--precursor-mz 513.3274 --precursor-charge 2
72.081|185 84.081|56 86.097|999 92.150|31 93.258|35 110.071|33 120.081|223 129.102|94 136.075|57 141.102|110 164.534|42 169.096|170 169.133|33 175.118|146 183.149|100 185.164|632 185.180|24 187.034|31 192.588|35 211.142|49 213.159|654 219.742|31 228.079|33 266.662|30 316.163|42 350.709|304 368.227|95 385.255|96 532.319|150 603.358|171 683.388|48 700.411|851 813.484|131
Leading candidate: LVIPAFPLR, probability 0.99
Mods: none | Formula: C51H84N12O10 | Share of listed intensity explained: 91% | Bond coverage: 6 of 8 | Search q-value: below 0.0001 | Taxon: Nitrospira moscoviensis | Order not shown by the fragments: L1-V2, P7-L8
Assigned peaks:
72.081|185[Imm-V] 84.081|56[?] 86.097|999[Imm-L/I] 92.150|31[?] 93.258|35[?] 110.071|33[?] 120.081|223[Imm-F] 129.102|94[?] 136.075|57[?] 141.102|110[int. PA-28] 164.534|42[?] 169.096|170[int. PA] 169.133|33[?] 175.118|146[y_1] 183.149|100[int. IP-28] 185.164|632[a_2] 185.180|24[?] 187.034|31[?] 192.588|35[?] 211.142|49[int. IP] 213.159|654[b_2] 219.742|31[?] 228.079|33[?] 266.662|30[y_4^2] 316.163|42[int. PAF] 350.709|304[y_6^2] 368.227|95[y_3-17] 385.255|96[y_3] 532.319|150[y_4] 603.358|171[y_5] 683.388|48[y_6-17] 700.411|851[y_6] 813.484|131[y_7]

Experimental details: The sample analysed here came from Nitrospira moscoviensis. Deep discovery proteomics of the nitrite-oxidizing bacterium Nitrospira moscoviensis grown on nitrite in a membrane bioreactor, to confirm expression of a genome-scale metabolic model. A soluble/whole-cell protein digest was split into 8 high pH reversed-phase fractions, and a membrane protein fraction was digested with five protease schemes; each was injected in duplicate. Soluble proteins: bead/sonication lysis, TCA precipitation, urea, DTT/IAM, trypsin, high pH RP fractionation (8 fractions). Membranes: French press, ultracentrifugation, DDM solubilisation, LysC/trypsin/chymotrypsin digests, Oasis HLB. Nano-LC DDA on Q Exactive Plus, duplicate injections. Experimental condition: run type: fraction series; strain: M-1; genome: NZ_CP011801.1; material: cells; medium: NOB mineral salts medium with nitrite; setting: membrane bioreactor, steady state; extract: soluble protein fraction, high pH reversed-phase fractionated; fraction: high pH fraction 8. Protease for the digest: trypsin.